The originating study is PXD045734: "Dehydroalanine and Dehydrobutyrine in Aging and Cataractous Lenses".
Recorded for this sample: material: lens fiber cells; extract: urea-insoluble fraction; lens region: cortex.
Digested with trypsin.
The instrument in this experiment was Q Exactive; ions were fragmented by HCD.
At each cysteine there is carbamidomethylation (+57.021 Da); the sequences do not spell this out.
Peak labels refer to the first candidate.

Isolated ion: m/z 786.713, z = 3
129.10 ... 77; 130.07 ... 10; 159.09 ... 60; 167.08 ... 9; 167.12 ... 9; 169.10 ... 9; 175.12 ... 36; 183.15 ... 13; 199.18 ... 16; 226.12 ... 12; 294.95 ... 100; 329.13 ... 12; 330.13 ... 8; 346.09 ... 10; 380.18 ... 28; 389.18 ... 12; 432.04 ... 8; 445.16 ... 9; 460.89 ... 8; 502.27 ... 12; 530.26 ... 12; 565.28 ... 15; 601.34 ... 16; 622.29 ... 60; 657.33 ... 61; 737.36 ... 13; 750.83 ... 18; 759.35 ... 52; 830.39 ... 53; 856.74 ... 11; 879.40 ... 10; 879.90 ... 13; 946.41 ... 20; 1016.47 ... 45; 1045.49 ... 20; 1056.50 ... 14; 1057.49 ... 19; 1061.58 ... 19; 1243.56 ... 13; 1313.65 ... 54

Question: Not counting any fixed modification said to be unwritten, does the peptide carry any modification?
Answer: No modifications to list.

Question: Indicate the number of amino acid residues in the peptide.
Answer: 20 residues.

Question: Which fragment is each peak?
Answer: 159.09 = Imm-W, 175.12 = y1, 330.13 = int(VDD), 346.09 = int(DDD), 380.18 = y6++, 389.18 = b3, 445.16 = int(VDDD), 502.27 = b4, 565.28 = y4, 601.34 = b5, 622.29 = y5, 657.33 = y11++, 759.35 = y6, 830.39 = y7, 879.40 = y15++, 879.90 = y15++ isotope, 946.41 = b8, 1016.47 = y8, 1045.49 = b9, 1313.65 = y11

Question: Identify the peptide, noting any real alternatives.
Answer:
  KMEIVDDDVPSLWAHGFQDR (very strong)

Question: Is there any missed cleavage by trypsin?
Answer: The count is 1, after K1.